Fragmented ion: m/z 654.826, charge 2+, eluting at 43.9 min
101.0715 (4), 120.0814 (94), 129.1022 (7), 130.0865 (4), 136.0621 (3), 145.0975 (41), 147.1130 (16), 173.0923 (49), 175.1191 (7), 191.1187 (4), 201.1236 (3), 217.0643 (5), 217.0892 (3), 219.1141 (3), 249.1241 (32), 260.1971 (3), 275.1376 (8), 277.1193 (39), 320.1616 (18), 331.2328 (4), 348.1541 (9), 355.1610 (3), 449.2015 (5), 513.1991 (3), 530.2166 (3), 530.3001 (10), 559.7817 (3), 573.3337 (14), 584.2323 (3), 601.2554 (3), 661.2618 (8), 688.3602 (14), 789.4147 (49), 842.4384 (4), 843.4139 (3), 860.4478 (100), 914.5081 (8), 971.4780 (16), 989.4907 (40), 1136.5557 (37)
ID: TAFEATDNQAIK (confident)
Explained intensity: 90%
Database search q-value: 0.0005
Fragment ions:
imm(Q)	101.0715
imm(F)	120.0814
y(1)-H2O	129.1022
y(1)-NH3	130.0865
a(2)	145.0975
y(1)	147.1130
b(2)	173.0923
internal-AF-CO	191.1187
internal-AF	219.1141
internal-FE-CO	249.1241
y(2)	260.1971
internal-FE	277.1193
b(3)	320.1616
y(3)	331.2328
internal-AFE	348.1541
b(4)	449.2015
y(10)-H2O++	559.7817
y(5)	573.3337
y(6)	688.3602
y(7)	789.4147
y(8)-H2O	842.4384
y(8)-NH3	843.4139
y(8)	860.4478
y(9)-H2O	971.4780
y(9)	989.4907
y(10)	1136.5557

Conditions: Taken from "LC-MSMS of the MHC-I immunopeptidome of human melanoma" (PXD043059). Species sampled: Homo sapiens. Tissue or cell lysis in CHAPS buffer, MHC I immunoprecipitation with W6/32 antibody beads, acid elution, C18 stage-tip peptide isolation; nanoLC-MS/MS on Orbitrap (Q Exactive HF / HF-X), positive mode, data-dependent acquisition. The sample: extract: MHC class I immunoprecipitated peptides. A protease was not used on the sample before the peptides were measured.